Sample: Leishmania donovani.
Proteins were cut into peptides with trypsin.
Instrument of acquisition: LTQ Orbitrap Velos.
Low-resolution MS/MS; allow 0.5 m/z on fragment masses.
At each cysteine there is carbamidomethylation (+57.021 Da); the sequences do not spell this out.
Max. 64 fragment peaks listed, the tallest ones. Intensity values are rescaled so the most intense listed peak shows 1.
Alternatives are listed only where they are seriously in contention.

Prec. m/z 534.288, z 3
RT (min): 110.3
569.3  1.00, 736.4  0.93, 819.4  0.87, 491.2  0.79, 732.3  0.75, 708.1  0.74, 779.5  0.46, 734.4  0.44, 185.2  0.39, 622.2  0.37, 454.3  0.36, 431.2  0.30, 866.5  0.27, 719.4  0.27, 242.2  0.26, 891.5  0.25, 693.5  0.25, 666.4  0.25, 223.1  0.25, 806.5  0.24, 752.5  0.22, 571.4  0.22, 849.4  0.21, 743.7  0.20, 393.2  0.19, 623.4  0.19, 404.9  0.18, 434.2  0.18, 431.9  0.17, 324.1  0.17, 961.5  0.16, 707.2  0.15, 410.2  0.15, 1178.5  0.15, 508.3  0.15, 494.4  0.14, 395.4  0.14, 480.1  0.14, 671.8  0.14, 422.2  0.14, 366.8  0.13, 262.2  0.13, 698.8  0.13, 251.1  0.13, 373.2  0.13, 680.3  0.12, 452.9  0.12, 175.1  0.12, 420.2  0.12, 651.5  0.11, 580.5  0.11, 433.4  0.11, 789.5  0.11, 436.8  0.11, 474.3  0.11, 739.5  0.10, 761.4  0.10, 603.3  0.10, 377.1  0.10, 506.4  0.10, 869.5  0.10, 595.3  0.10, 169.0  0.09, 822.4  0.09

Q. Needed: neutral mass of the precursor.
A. 1599.842 Da, found by subtracting 1.00728 from the m/z and multiplying the difference by 3.

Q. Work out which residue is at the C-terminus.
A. K = lysine.

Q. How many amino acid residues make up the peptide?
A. The peptide is 16 residues long.

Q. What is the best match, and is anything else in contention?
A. KIPALGATLNMGGDDK
Est. probability: 0.99

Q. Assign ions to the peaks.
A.
mz,ion
262.2,y2
377.1,y3
434.2,y4
491.2,y5
622.2,y6
736.4,y7
849.4,y8
680.3,y14^2
242.2,b2
410.2,b4
580.5,b6
651.5,b7
752.5,b8
433.4,b9^2
506.4,b5-NH3

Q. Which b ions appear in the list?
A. b2, b4, b6, b7, b8 and b9.

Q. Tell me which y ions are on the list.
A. y2, y3, y4, y5, y6, y7, y8 and y14.

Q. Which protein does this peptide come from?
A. propanoyl-CoA C-acyltransferase (CGC21_17275, A0A3S7WXL6), residues 416 to 431 (shared; other genes: 1).

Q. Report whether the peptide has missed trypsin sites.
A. No cut occurred after K1, so the count is 1.